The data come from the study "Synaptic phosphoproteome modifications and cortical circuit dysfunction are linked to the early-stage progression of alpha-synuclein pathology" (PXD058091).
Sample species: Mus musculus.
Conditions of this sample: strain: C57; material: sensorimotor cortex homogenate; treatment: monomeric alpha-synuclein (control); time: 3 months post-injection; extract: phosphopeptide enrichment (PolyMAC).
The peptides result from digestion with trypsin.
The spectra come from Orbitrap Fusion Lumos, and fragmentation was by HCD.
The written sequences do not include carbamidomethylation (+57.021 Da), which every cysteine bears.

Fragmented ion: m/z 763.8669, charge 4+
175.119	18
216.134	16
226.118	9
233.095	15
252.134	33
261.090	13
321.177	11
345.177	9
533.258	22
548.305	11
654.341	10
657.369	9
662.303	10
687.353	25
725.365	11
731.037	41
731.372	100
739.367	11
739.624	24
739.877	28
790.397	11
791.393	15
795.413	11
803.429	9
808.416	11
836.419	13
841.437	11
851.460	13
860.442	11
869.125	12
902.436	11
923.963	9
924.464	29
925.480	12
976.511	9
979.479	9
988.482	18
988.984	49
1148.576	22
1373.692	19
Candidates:
1. T(ph)PALS(ph)PQRPLTTQQPQSGTLKEPDSSK (uncertain)
2. T(ph)PALSPQRPLT(ph)TQQPQSGTLKEPDSSK (outside chance)
3. T(ph)PALSPQRPLTT(ph)QQPQSGTLKEPDSSK (outside chance)
Localization is not certain.
Measured neutral mass: 3051.438 Da
Peak labels (first sequence): y2-H2O at 216.13; b3-H3PO4 at 252.13; y3 at 321.18; y5 at 533.26; y6 at 662.30; y13²⁺ at 687.35; prec-H3PO4⁴⁺ at 739.37; prec-H3PO4⁴⁺ iso1 at 739.62; prec-H3PO4⁴⁺ iso2 at 739.88; y7 at 790.40; b14-H3PO4²⁺ at 791.39; y22³⁺ at 808.42; y25³⁺ at 925.48; y11 at 1148.58; y13 at 1373.69